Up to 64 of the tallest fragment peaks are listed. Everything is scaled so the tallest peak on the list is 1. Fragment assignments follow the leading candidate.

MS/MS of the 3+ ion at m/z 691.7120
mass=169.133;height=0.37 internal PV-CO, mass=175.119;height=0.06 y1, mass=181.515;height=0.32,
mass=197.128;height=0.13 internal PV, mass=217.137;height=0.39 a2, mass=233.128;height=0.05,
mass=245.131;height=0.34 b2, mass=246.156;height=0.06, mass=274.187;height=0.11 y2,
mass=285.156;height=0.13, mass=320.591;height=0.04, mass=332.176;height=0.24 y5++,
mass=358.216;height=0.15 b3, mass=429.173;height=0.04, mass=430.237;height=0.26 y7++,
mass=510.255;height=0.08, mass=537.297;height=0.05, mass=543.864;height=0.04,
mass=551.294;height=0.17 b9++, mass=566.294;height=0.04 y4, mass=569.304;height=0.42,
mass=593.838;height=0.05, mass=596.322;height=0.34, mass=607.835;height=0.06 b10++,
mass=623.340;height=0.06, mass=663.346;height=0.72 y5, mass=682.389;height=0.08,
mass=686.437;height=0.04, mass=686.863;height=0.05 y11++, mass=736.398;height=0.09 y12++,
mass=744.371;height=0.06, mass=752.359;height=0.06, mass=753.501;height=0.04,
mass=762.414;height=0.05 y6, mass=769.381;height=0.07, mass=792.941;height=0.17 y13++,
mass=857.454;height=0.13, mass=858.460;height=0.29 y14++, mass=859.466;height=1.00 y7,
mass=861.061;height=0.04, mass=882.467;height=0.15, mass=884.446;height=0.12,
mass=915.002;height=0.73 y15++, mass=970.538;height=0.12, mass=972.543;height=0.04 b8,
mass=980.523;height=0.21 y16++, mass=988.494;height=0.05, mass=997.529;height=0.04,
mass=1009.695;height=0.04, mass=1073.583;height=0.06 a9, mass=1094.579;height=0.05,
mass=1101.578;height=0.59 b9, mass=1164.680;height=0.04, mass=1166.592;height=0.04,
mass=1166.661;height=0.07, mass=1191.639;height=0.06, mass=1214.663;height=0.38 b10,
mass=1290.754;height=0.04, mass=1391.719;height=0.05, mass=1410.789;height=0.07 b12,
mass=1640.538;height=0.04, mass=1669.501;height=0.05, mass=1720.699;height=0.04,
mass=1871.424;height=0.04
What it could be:
- IMLMIVRDEIPVPYEVR (confidence 0.99)
Modifications: none
Formula: C94H157N23O25S2
Mass error: -1.0 ppm
Intensity explained: 68%
Cleavages seen: 14 of 16
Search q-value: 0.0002
Protein's organism: Chlamydomonas reinhardtii
Observed mass: 2072.114 Da
Residues the ladder does not order: R7-D8, Y14-E15

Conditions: Sample from Chlamydomonas reinhardtii. enzyme=trypsin. Instrument: Orbitrap Eclipse.